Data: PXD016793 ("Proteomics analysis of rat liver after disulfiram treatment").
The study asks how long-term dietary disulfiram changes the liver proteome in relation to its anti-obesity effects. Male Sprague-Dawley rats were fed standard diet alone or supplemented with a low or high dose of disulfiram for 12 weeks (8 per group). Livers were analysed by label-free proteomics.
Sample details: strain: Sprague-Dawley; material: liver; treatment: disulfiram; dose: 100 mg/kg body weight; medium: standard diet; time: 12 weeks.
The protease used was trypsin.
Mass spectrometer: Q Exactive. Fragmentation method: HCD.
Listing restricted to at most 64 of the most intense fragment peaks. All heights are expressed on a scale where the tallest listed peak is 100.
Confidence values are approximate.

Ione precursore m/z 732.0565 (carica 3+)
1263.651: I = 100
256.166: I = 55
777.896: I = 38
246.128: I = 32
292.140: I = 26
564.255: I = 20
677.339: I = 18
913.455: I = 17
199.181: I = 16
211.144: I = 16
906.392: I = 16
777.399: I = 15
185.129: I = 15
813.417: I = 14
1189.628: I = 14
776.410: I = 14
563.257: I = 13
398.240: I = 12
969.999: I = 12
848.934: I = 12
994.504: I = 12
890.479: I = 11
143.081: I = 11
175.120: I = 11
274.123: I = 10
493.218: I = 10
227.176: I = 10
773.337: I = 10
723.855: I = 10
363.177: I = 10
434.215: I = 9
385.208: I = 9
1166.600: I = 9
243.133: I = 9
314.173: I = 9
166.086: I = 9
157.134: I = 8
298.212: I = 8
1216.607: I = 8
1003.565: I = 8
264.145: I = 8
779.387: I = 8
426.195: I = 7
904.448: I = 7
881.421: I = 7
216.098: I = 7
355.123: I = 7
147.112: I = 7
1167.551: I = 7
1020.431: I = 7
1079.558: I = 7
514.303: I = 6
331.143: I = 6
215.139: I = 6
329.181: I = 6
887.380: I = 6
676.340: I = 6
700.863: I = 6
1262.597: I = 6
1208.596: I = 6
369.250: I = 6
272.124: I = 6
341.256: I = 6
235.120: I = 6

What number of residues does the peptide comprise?
The peptide has 22 residues.

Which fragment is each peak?
y1 +R	175.120
y4 +SC(cam)A	493.218
y5 +A	564.255
y6 +L	677.339
y7 +V	776.410
y10 +GFV	1079.558
y11 +S	1166.600
y12 +P	1263.651
y13^2+ +H	700.863
y15^2+ +PG	777.896
y16^2+ +A	813.417
y17^2+ +A	848.934
y18^2+ +E	913.455
y19^2+ +L	969.999
b2 +AA	143.081
b3 +L	256.166
b4 +L	369.250
y18-18^2+	904.448
a4	341.256
internal AL-28	157.134
internal AL	185.129
internal LL-28	199.181
internal LE-28	215.139
internal LL	227.176
internal HP	235.120
internal LE	243.133
internal EAA	272.124
internal PGH	292.140
internal ALL	298.212
internal LEA	314.173
internal APGH	363.177
internal LEAA	385.208

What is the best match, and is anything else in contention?
AALLEAAPGHPSGFVVLASC(cam)AR [almost certain, 99%]

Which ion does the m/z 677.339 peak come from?
The peak at m/z 677.339 is the ion y6, which here means the last 6 residues (LASCAR), charge 1+.

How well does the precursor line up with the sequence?
Taking 732.0528 as the calculated m/z, the error equals +5.1 ppm.

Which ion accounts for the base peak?
The identity of the m/z 1263.651 peak is y12: the last 12 residues (PSGFVVLASCAR), charge 1+.